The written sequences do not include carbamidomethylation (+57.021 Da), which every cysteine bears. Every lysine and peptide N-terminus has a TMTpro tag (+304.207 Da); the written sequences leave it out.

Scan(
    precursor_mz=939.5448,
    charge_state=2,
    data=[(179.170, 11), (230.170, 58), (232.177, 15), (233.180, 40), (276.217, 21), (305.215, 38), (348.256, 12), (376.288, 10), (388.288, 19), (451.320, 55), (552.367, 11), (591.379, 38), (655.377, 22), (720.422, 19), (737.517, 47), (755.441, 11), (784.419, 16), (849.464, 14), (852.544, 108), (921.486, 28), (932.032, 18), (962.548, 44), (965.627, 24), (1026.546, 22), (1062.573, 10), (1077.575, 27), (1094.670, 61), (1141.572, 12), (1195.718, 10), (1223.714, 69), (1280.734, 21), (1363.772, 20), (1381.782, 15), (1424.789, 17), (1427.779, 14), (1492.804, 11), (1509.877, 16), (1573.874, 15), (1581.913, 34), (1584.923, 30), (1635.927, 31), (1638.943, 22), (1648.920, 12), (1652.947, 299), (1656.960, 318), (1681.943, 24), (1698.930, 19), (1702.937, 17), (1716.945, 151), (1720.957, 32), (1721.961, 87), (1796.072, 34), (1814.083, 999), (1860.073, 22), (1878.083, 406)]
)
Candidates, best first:
1. KDLEEGM(+15.99)K [strong, 90%]
Modified residues: oxidation on M7 | Elemental formula: C63[13C]21H143N13[15N]6O25S | Calculated mass: 1877.0750 Da | Precursor error: +0.0 ppm | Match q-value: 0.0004 | From protein: Nebulette isoform X1 (NEBL, A0A9F2NVJ8) | Residues: 412-419 | Species: Python bivittatus | Measured neutral mass: 1877.075 Da
Interpreted peaks: cleaved tag = 305.215; y1 = 451.320; y3-CH4SO = 591.379; y3 = 655.377; y4-CH4SO = 720.422; b1 = 737.517; y4 = 784.419; y5-CH4SO = 849.464; b2 = 852.544; y6-CH4SO = 962.548; b3 = 965.627; y6 = 1026.546; y7-CH4SO = 1077.575; b4 = 1094.670; y7 = 1141.572; a5 = 1195.718; b5 = 1223.714; b6 = 1280.734; b7-CH4SO = 1363.772; b7 = 1427.779; prec = 1878.083

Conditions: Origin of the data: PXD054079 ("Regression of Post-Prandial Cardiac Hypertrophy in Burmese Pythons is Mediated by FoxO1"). organism=Python bivittatus. Experimental condition: material: heart ventricle tissue; mixed: pooled feeding timepoints (TMT multiplex). Proteins were proteolysed with trypsin. Acquisition instrument: Q Exactive HF-X. Fragment peaks have been charge-reduced to 1+ wherever their charge could be determined.